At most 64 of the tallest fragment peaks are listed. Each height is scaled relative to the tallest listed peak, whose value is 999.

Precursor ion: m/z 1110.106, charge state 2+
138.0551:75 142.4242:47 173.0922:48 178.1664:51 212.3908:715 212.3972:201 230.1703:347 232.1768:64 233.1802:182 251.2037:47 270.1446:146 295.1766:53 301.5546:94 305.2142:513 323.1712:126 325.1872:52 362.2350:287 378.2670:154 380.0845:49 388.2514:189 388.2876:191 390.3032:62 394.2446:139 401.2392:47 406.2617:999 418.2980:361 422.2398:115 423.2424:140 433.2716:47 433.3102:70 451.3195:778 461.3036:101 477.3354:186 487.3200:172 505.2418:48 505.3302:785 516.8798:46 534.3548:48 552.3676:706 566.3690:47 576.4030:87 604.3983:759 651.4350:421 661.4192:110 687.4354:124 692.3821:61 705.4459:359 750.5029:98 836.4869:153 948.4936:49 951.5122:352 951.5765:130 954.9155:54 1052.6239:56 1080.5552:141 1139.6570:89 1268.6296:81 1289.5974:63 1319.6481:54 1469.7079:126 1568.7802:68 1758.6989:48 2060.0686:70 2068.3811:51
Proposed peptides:
1) (tmtpro)-TVVTMDESTSNVVTK(tmtpro) (prob. 99%)
Mods: a TMTpro tag on the N-terminus and a TMTpro tag on K15
Molecular formula: C82[13C]14H165N19[15N]4O33S
Theoretical neutral mass: 2218.2012 Da
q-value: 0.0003
Residues whose order the peaks leave open: S10-N11
Ion assignments: 305.2142 whole tag | 378.2670 a1 | 406.2617 b1 | 433.3102 y1-H2O | 451.3195 y1 | 477.3354 a2 | 487.3200 b2-H2O | 505.3302 b2 | 534.3548 y2-H2O | 552.3676 y2 | 576.4030 a3 | 604.3983 b3 | 651.4350 y3 | 687.4354 b4-H2O | 705.4459 b4 | 750.5029 y4 | 836.4869 b5 | 951.5122 b6 | 951.5765 y6 | 1052.6239 y7 | 1080.5552 b7 | 1139.6570 y8 | 1268.6296 b9 | 1469.7079 b11 | 1568.7802 b12

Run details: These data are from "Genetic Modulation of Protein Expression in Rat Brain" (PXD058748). Sample species: Rattus norvegicus. Experimental condition: material: whole brain. Digestion protease: trypsin. Instrument = Orbitrap Fusion; fragmentation = HCD.